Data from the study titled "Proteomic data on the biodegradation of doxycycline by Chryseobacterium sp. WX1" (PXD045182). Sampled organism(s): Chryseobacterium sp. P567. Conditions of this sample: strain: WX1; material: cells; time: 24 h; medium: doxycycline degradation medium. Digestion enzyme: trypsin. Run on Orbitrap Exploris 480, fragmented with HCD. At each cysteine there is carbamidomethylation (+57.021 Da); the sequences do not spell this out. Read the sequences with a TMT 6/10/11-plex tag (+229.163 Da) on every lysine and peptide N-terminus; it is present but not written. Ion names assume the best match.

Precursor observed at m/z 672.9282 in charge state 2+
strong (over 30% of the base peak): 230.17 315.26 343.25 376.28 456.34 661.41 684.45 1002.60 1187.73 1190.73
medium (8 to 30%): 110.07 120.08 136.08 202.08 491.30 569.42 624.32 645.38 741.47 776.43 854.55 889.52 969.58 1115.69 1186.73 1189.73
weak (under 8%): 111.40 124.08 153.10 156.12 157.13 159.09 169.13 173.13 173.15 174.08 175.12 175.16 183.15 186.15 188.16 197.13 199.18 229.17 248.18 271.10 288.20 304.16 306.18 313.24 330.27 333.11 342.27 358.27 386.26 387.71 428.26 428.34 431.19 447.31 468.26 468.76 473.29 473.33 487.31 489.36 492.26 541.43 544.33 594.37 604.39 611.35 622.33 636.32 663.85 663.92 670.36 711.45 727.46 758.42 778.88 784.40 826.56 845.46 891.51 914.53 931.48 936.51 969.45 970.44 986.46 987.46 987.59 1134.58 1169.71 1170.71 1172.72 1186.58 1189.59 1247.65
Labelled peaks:
  376.28 y(1) +K
  491.30 y(2) +D
  604.39 y(3) +I
  661.41 y(4) +G
  776.43 y(5) +N(deam)
  889.52 y(6) +L
  1002.60 y(7) +L
  343.25 b(1) +I
  456.34 b(2) +L
  569.42 b(3) +L
  684.45 b(4) +N(deam)
  741.47 b(5) +G
  854.55 b(6) +I
  969.58 b(7) +D
  358.27 y(1)-H2O
  473.29 y(2)-H2O
  758.42 y(5)-H2O
  315.26 a(1)
  428.34 a(2)
  541.43 a(3)
  826.56 a(6)
  663.92 p-H2O++
  230.17 intact tag
Peptide call: ILLN(deam)GIDK
Match confidence: low, 50%
Competing matches: LLLN(deam)GIDK [low, 50%]
Observed mass: 1343.842 Da